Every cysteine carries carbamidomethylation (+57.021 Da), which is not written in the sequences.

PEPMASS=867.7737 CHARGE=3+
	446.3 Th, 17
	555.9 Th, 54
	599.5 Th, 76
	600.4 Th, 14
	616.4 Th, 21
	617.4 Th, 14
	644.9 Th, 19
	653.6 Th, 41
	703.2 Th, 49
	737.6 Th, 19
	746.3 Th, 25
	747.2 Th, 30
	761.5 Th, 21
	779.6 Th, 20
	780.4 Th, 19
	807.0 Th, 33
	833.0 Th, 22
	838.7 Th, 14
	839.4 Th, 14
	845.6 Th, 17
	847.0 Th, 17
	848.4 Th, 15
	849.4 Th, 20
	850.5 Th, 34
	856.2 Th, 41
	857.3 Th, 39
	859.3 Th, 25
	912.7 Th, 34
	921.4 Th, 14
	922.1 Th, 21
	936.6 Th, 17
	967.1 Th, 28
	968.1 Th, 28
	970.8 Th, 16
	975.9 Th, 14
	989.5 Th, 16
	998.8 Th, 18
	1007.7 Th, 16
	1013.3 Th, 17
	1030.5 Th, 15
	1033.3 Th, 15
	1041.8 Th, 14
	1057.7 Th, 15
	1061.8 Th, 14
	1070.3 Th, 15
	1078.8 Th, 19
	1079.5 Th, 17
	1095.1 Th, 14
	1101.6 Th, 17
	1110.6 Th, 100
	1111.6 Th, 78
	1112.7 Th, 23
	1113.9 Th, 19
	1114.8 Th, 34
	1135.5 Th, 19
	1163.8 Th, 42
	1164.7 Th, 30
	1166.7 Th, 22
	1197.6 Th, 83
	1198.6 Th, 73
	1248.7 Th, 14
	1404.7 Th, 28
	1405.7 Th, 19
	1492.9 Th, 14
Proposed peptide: VGSSESTLLNM(+15.99)LGVSPFSYGLAVEK (probable, 90%)
Modified residues: oxidation on M11; Error: -2.0 ppm; Intensity explained: 52%; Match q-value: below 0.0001
Interpreted peaks:
	446.3 Th, 17 y4
	555.9 Th, 54 y10 2+
	599.5 Th, 76 y11 2+
	600.4 Th, 14 ?
	616.4 Th, 21 y6
	617.4 Th, 14 ?
	644.9 Th, 19 ?
	653.6 Th, 41 b13 2+
	703.2 Th, 49 b14 2+
	737.6 Th, 19 b15-H2O 2+
	746.3 Th, 25 b15 2+
	747.2 Th, 30 ?
	761.5 Th, 21 b8 or y7-H2O
	779.6 Th, 20 y7
	780.4 Th, 19 ?
	807.0 Th, 33 ?
	833.0 Th, 22 ?
	838.7 Th, 14 ?
	839.4 Th, 14 ?
	845.6 Th, 17 ?
	847.0 Th, 17 ?
	848.4 Th, 15 y8-H2O
	849.4 Th, 20 y8-NH3
	850.5 Th, 34 ?
	856.2 Th, 41 ?
	857.3 Th, 39 ?
	859.3 Th, 25 ?
	912.7 Th, 34 ?
	921.4 Th, 14 y17 2+
	922.1 Th, 21 ?
	936.6 Th, 17 ?
	967.1 Th, 28 ?
	968.1 Th, 28 ?
	970.8 Th, 16 ?
	975.9 Th, 14 ?
	989.5 Th, 16 ?
	998.8 Th, 18 ?
	1007.7 Th, 16 ?
	1013.3 Th, 17 y9 or b20-H2O 2+
	1030.5 Th, 15 ?
	1033.3 Th, 15 ?
	1041.8 Th, 14 ?
	1057.7 Th, 15 ?
	1061.8 Th, 14 ?
	1070.3 Th, 15 ?
	1078.8 Th, 19 b21 2+
	1079.5 Th, 17 ?
	1095.1 Th, 14 ?
	1101.6 Th, 17 ?
	1110.6 Th, 100 y10
	1111.6 Th, 78 y10 M+1
	1112.7 Th, 23 ?
	1113.9 Th, 19 b22 2+
	1114.8 Th, 34 ?
	1135.5 Th, 19 b11
	1163.8 Th, 42 b23 2+
	1164.7 Th, 30 ?
	1166.7 Th, 22 ?
	1197.6 Th, 83 y11
	1198.6 Th, 73 y11 M+1
	1248.7 Th, 14 b12
	1404.7 Th, 28 b14
	1405.7 Th, 19 b14 M+1
	1492.9 Th, 14 ?

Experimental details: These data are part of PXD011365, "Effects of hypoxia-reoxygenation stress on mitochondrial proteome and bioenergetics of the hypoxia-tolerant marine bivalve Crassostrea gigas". Sample organism: Magallana gigas. Experimental condition: material: gill mitochondria; extract: phosphoprotein-enriched mitochondrial proteins. Protease: trypsin. Fragment tolerance: 0.5 m/z.